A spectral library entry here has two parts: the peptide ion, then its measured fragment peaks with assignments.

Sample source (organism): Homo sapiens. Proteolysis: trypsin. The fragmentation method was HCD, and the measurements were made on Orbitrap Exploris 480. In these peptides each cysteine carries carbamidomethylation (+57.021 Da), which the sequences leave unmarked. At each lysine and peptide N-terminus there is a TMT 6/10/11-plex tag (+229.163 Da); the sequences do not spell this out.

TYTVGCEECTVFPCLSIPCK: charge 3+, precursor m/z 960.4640
115.086 3
120.081 7 immonium F
125.071 2
133.043 9 immonium C(cam)
138.055 4
153.066 4
167.081 5
204.088 3
218.060 4 int GC
230.095 7 int PC-CO
230.170 16 cleaved tag
241.080 3
248.181 3
258.091 19 int PC
280.166 3
290.081 3 int CE
317.183 4 y3++
331.217 4 b1
343.143 5 int CTV-H2O
347.103 2 int GCE
361.155 2 int CTV
371.174 7 int PCL
376.215 3
376.274 18 y1
405.159 3 int FPC
410.723 3
419.126 2 int CEE
440.195 10
458.209 5 int PCLS
475.245 3
476.148 4
494.282 6 b2
536.306 10 y2
553.276 2
577.318 3 b3-H2O
595.326 18 b3
596.337 7
632.356 2
633.359 100 y3
666.402 5 a4
676.390 3 b4-H2O
677.381 3
694.398 26 b4
746.447 6 y4
751.419 18 b5
820.444 6
833.472 9 y5
911.445 13 b6
1040.486 11 b7
1042.506 6
1169.531 8 b8
1170.538 10 b8 isotope
1203.650 7 y8
1204.648 12
1329.563 4 b9
1351.712 2
1403.634 2
1413.604 7
1430.630 3 b10
1431.616 6
1512.699 2
1530.689 4
1531.676 5
1677.773 3
Confidence in the match: confident

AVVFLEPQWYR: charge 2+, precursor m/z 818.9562
110.071 21
115.086 9
120.081 39 immonium F
136.076 12 immonium Y
138.055 13
159.091 11 immonium W
173.149 6
175.119 29 y1
204.086 9
226.119 13
230.170 89 cleaved tag
248.181 9
273.145 7
273.212 13 a1
284.124 11
301.207 29 b1
331.217 18
359.212 65
372.281 8 a2
376.275 20
377.232 8
400.275 27 b2
412.198 8 int PQW
430.287 19
458.281 39
463.310 11
499.346 21 b3
507.235 6 y3-NH3
592.354 14
646.412 23 b4
668.417 7
690.380 9
705.328 6
732.340 9 y5-NH3
749.373 43 y5
759.497 12 b5
782.464 6
785.967 10
786.462 100
796.461 20
803.466 12
883.509 8
884.513 12
888.540 26 b6
916.546 9
991.494 7 y7
997.595 10
1110.691 8
1113.643 32 b8
1114.645 57
1138.566 16 y8
1212.721 6
1213.714 17
1229.761 8
1237.640 15 y9
1336.696 12 y10
1413.798 13
1414.796 20
1416.795 22
1434.790 7
1435.792 7
1437.791 8
1478.784 14
1479.780 27
Confidence in the match: confident

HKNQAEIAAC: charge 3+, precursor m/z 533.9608
110.071 16 immonium H
116.017 6
133.043 15 immonium C(cam)
162.022 16
179.048 54 y1
230.169 19 cleaved tag
248.181 8
250.085 17 y2
271.702 4
313.536 5
337.475 5
346.549 8
362.747 5 b2++
376.273 4
389.560 5
419.767 5 b3++
447.312 6
464.763 4
469.802 5
483.797 14 b4++
502.282 4
505.322 7
519.318 17 b5++
558.345 6
569.843 29
576.358 8
583.332 7
583.837 100 b6++
626.378 11
626.890 8
632.366 4
640.382 28 b7++
668.881 4
673.415 11
674.401 4
675.896 11 b8++
800.427 4
1081.557 4
Confidence in the match: confident

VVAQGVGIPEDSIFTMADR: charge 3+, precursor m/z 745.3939
110.071 31
110.983 6
117.451 6
120.081 100 immonium F
133.043 13
136.076 15
159.333 6
175.119 22 y1
182.081 11
183.150 10
199.107 10
211.144 12
227.103 7
230.170 45 cleaved tag
248.179 14
277.120 6
295.162 6
329.237 13 b1
329.588 7
342.713 7
365.858 6
376.276 31
402.917 6
409.252 15
428.310 15 b2
429.307 8
458.284 13
460.225 8
473.325 10
489.360 13
499.343 14 b3
529.318 35
548.379 7
574.265 9
621.312 10
627.402 10 b4
676.392 38
678.031 7
684.426 39 b5
720.447 9
768.378 24
778.400 9
783.491 17 b6
817.501 27
836.416 16
840.506 49 b7
841.522 29
855.466 9
905.432 15
915.451 14
923.439 23 y8-NH3
940.463 25 y8
941.452 10
1002.471 11
1014.474 8
1042.512 10
1055.486 18 y9
1070.515 15
1198.574 11
1281.575 21 y11
1282.589 23 y11 isotope
Confidence in the match: confident

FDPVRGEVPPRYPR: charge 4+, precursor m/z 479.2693
110.071 10
112.087 6 immonium R-NH3
115.087 3
120.081 6 immonium F
136.076 3 immonium Y
169.133 7
175.118 7 y1
219.655 4
230.171 14 cleaved tag
255.145 3 y2-NH3
270.151 4
272.172 4 y2
305.687 3
329.238 4
343.255 3
349.244 5 a1
369.840 4
376.176 3
376.275 12
377.238 12 b1
384.710 8 y6-NH3++
393.225 6 y6++
393.724 8
420.282 7
435.234 6 y3
442.757 10 y7++
443.258 10 y7++ isotope
466.299 3
469.262 6
469.597 8
474.938 30 y12+++
475.271 100
490.288 8
492.265 79 b2
495.287 3
501.783 3
502.282 6
511.300 4
515.781 14 b7++
535.788 9 y9++
536.292 11 y9++ isotope
539.291 14 int PVRGE
551.317 4
565.315 6 b8++
565.814 10
574.314 3 y4-NH3
586.653 9
586.980 5
589.321 4 b3
593.327 3
597.316 4
605.330 5 b9-NH3++
605.833 12
610.367 4
629.353 3
633.856 4
634.353 7
638.362 10 int PVRGEV
654.865 3 y11-NH3++
655.365 12
671.361 17 y5-NH3
703.892 5
768.413 9 y6-NH3
770.416 3
Confidence in the match: confident